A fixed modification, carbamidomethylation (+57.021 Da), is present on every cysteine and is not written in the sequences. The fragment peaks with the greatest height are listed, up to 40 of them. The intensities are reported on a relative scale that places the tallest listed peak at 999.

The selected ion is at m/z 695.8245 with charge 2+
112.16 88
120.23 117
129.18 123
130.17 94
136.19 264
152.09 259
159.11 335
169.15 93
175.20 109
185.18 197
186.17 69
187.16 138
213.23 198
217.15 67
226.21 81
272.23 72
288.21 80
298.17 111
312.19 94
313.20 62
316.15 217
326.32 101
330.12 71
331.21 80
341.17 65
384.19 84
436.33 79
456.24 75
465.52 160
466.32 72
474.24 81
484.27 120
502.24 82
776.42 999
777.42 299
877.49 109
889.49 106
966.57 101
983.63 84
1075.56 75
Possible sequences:
1. EGEWIPNEFGGR [99%]
PTMs: none
Elemental formula: C62H87N17O20
Calculated mass: 1389.6313 Da
Precursor mass error: +2.2 ppm
Intensity explained: 50%
Protein match: 1,4-alpha-glucan branching enzyme GlgB (glgB, Q8X6X6)
Taxon: Escherichia coli
Neutral mass: 1389.634 Da
Residues the ladder does not order: E1-G2, P6-E8, F9-G11
Interpreted peaks: 120.23 (Imm-F); 169.15 (b2-H2O); 175.20 (y1); 187.16 (b2); 272.23 (y3-NH3); 288.21 (a3); 298.17 (b3-H2O); 316.15 (b3); 331.21 (y6-H2O 2+); 436.33 (y4); 474.24 (a4); 484.27 (b4-H2O); 502.24 (b4); 776.42 (y7); 777.42 (y7 M+1); 889.49 (y8); 1075.56 (y9)

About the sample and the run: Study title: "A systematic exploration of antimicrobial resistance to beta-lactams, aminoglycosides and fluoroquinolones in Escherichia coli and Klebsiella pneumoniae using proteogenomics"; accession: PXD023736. organism=Escherichia coli. Sample details: material: cell pellet; medium: Mueller-Hinton II broth; time: overnight culture. Digestion of the proteins employed trypsin. The instrument was Orbitrap Fusion Lumos, and the fragmentation method was HCD. Fragment masses are of low resolution, good to about 0.5 m/z.